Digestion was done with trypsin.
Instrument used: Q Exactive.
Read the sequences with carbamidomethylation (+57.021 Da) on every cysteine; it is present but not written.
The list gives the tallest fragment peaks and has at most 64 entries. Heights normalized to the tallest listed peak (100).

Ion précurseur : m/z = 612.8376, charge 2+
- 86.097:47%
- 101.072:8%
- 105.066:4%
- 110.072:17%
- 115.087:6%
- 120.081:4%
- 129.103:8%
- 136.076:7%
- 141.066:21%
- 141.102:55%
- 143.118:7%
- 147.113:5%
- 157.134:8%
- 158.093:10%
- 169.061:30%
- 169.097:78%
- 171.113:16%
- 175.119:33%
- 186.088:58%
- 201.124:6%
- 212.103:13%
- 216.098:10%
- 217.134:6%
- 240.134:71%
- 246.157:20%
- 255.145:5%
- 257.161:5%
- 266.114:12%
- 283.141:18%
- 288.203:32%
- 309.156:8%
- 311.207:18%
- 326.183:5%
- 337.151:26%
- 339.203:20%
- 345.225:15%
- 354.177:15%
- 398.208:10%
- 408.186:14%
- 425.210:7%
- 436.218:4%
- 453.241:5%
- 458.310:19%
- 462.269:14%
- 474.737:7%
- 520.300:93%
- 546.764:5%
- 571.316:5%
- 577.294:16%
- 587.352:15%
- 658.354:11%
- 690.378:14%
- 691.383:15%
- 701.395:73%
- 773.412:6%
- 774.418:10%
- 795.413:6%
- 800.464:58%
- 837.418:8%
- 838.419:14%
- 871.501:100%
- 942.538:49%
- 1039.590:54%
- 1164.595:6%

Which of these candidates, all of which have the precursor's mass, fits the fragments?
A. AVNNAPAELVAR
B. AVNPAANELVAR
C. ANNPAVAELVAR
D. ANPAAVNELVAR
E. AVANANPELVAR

The answer is D, ANPAAVNELVAR. Matched b and y ions by option: 6 for A, 8 for B, 8 for C, 14 for D and 6 for E.

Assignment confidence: high
Peak annotations:
| m/z | ion |
|---|---|
| 175.119 | y1 |
| 246.157 | y2 |
| 345.225 | y3 |
| 458.310 | y4 |
| 587.352 | y5 |
| 701.395 | y6 |
| 800.464 | y7 |
| 871.501 | y8 |
| 942.538 | y9 |
| 1039.590 | y10 |
| 520.300 | y10++ |
| 186.088 | b2 |
| 283.141 | b3 |
| 354.177 | b4 |
| 169.061 | b2-NH3 |
| 266.114 | b3-NH3 |
| 337.151 | b4-NH3 |
| 408.186 | b5-NH3 |
| 158.093 | a2 |
| 255.145 | a3 |
| 326.183 | a4 |
| 141.102 | internal PA-CO |
| 169.097 | internal PA |
| 212.103 | internal NP |
| 240.134 | internal PAA |
| 339.203 | internal PAAV |
| 86.097 | imm. L/I |
Looks chimeric with: LGSQM[+15.9949]IDSSIR/2 at m/z 611.81, with b2 171.113, y2 288.203, y4 462.269, y5 577.294, y6 690.378, y7 837.418